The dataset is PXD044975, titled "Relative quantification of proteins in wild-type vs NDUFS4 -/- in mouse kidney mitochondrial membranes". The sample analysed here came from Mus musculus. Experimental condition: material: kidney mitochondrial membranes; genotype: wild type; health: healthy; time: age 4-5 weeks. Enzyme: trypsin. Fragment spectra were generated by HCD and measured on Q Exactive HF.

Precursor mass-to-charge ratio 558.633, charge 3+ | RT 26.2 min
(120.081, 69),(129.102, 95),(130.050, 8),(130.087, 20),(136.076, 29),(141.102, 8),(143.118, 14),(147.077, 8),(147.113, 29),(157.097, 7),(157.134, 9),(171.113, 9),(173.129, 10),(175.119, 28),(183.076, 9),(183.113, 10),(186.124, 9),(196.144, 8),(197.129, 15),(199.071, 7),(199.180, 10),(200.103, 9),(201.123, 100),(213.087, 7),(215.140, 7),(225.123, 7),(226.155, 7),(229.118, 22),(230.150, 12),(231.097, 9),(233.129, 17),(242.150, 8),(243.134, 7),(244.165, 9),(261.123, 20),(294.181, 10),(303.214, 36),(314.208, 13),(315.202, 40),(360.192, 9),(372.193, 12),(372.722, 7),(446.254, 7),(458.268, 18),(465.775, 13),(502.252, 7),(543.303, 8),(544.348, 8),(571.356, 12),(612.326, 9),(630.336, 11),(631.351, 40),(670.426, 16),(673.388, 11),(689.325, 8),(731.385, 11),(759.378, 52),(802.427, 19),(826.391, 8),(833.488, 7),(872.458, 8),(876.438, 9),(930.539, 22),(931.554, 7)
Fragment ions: {"y1-H2O": 129.102, "y1-NH3": 130.087, "y1": 147.113, "y2-NH3": 201.123, "y3": 315.202, "b4": 543.303, "y5": 544.348, "b5-H2O": 612.326, "b5": 630.336, "y6": 673.388, "a6": 731.385, "b6": 759.378, "y7": 802.427, "b7": 872.458}
Best candidate: RWLSSEIEETKPAK, 99%
Formula: C74H120N20O24
Calculated mass: 1672.8784 Da
Explained intensity: 39%
Bond coverage: 8 of 13
Source protein: NADH dehydrogenase [ubiquinone] 1 alpha subcomplex subunit 9, mitochondrial (Ndufa9, Q9DC69)
Protein positions: 360-373
Species: Mus musculus
Measured neutral mass: 1672.877 Da